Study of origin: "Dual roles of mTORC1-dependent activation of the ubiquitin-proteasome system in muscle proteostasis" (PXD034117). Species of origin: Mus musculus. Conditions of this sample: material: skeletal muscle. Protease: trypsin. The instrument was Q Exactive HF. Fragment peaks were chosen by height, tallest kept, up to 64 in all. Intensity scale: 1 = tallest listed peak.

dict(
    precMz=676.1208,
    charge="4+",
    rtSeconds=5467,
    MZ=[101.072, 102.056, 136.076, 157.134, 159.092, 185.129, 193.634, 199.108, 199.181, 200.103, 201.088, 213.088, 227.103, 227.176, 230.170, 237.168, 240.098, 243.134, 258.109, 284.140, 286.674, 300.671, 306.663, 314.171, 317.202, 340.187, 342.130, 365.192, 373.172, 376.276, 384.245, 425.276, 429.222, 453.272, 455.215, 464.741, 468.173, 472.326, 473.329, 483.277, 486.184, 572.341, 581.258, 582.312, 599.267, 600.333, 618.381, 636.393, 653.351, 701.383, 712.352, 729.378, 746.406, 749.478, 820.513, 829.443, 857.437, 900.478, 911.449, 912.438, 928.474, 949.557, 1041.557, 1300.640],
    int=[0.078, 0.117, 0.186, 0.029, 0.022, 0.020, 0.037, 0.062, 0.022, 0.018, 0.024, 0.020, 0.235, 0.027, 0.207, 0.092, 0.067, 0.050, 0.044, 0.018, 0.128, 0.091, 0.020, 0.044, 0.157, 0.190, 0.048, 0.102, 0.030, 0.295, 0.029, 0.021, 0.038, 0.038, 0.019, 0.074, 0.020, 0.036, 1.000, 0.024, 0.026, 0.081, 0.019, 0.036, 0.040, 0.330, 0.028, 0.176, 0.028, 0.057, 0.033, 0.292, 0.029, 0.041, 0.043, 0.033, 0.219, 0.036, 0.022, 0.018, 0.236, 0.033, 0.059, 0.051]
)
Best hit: [TMT6plex]-SPWEQAIGSDPELLEALYPK[TMT6plex]
Est. probability: 0.99
Mods: a TMT 6/10/11-plex tag on the N-terminus and a TMT 6/10/11-plex tag on K20
Calculated mass: 2700.4416 Da
Precursor mass error: +4.6 ppm
Intensity explained: 86%
Backbone bonds with an ion: 13 of 19
Protein match: Myozenin-2 (Myoz2, Q9JJW5)
Position in protein: 150-169
Peak labels:
* 101.072 = imm Q
* 102.056 = imm E
* 136.076 = imm Y
* 157.134 = int. AI-CO
* 159.092 = imm W
* 185.129 = int. AI
* 199.108 = int. PE-CO
* 199.181 = int. LL-CO
* 200.103 = int. QA
* 201.088 = int. EA
* 213.088 = int. DP
* 227.103 = int. PE
* 227.176 = int. LL
* 230.170 = intact tag
* 237.168 = y2++
* 240.098 = int. EQ-H2O
* 243.134 = int. EL
* 258.109 = int. EQ
* 284.140 = int. PW
* 314.171 = int. LEA
* 317.202 = b1
* 340.187 = int. PEL
* 342.130 = int. DPE
* 373.172 = int. IGSD
* 376.276 = y1
* 453.272 = int. PELL
* 455.215 = int. DPEL
* 473.329 = y2
* 572.341 = a3
* 582.312 = int. PELLE
* 600.333 = b3
* 618.381 = y3-H2O
* 636.393 = y3
* 653.351 = int. PELLEA
* 701.383 = a4
* 729.378 = b4
* 749.478 = y4
* 820.513 = y5
* 829.443 = a5
* 857.437 = b5
* 900.478 = a6
* 911.449 = b6-NH3
* 928.474 = b6
* 949.557 = y6
* 1041.557 = b7
* 1300.640 = b10